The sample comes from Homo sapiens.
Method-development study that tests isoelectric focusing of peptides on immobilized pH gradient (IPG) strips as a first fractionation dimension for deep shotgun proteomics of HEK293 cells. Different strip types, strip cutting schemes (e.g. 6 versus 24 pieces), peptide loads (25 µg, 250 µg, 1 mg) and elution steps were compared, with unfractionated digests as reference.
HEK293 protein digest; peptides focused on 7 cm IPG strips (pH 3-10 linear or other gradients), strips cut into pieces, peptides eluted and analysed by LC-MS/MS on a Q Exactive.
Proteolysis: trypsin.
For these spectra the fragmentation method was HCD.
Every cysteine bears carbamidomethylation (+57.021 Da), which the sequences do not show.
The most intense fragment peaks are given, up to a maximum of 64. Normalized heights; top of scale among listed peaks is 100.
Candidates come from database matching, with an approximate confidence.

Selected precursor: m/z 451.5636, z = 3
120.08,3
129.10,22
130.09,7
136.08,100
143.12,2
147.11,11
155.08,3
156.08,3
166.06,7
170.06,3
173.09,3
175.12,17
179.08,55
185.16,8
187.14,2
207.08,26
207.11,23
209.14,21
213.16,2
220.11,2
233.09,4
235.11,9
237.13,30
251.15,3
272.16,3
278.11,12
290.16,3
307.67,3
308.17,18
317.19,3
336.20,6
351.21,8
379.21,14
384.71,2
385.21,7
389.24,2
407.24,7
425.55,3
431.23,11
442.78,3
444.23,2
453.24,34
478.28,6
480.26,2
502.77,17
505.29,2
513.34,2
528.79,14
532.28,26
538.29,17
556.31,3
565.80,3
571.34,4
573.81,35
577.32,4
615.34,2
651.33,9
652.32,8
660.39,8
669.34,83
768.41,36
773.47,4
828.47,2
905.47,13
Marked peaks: y1+ +R = 175.12, y3+ +AA = 317.19, y4+ +N = 431.23, y5+ +T = 532.28, y6+ +H = 669.34, y7+ +V = 768.41, y7++ = 384.71, y8+ +H = 905.47, y8++ = 453.24, y9++ +V = 502.77, y10++ +A = 538.29, y11++ +A = 573.81, b1+ +[Carbamyl]-Y = 207.08, b2+ +A = 278.11, y6-H2O+ = 651.33, y6-NH3+ = 652.32, y8-H2O++ = 444.23, a1+ = 179.08, int(VH-CO) = 209.14, int(VH) = 237.13, int(AVH) = 308.17, int(VHV) = 336.20, int(AAVH) = 379.21, int(AVHV) = 407.24, imm. Y = 136.08
Peptide matches:
* [Carbamyl]-YAAVHVHTNAAR, 0.99
Molecular formula: C58H89N21O17; Theoretical neutral mass: 1351.6745 Da; Intensity explained: 74%; Cleavages seen: 10 of 11; From protein: Protein phosphatase 1F (PPM1F, P49593); Location: 208-219; Order not shown by the fragments: none